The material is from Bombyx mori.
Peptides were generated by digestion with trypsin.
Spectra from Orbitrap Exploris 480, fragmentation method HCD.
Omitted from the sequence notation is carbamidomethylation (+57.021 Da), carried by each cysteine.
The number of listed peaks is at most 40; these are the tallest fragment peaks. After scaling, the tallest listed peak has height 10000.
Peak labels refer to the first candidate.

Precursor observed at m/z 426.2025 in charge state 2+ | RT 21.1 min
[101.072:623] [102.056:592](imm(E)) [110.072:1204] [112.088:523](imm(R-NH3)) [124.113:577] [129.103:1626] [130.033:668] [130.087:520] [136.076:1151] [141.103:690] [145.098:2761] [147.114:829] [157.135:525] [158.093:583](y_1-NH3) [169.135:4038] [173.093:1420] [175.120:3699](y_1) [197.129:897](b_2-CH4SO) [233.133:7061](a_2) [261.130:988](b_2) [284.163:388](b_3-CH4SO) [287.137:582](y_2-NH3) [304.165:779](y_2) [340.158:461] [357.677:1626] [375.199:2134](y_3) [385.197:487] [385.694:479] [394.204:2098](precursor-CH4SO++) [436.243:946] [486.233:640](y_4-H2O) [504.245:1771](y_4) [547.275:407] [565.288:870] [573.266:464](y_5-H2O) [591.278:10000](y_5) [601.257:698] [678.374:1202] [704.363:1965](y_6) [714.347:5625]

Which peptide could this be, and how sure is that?
M(ox)LSEAER (prob. 0.99)

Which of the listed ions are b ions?
b2.

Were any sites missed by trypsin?
No missed sites.